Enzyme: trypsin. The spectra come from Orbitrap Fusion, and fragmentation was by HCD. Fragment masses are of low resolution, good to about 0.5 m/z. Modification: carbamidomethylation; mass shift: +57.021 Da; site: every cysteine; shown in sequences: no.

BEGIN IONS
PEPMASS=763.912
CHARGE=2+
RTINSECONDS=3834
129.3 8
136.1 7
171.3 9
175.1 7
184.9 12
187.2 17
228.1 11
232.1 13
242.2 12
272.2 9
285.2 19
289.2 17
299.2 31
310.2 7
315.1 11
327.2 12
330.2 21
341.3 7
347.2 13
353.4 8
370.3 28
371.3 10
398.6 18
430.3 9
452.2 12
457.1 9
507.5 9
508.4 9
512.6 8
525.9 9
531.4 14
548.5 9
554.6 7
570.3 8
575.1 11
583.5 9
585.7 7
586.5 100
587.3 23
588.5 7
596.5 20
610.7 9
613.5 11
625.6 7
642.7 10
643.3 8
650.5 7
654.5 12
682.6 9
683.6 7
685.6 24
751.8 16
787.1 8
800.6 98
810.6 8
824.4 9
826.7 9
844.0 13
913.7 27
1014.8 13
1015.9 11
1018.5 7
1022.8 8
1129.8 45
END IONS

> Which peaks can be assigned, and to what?
175.1: y1 +R
347.2: y3 +TA
586.5: y6 +PAA
685.6: y7 +V
800.6: y8 +D
913.7: y9 +I
1014.8: y10 +T
1129.8: y11 +D
643.3: y13++ +GV
129.3: b2 +AG
242.2: b3 +I
299.2: b4 +G
398.6: b5 +V
596.5: b7-H2O
824.4: b9-H2O
370.3: a5
587.3: y6 isotope

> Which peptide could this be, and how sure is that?
AGIGVDTIDVPAATAR
Certainty: 0.99
Also possible: -

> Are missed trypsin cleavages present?
None present.

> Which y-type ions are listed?
y1, y3, y6, y7, y8, y9, y10, y11 and y13.

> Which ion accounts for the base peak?
mz=586.5; ion=y6; description=the last 6 residues (PAATAR), charge 1+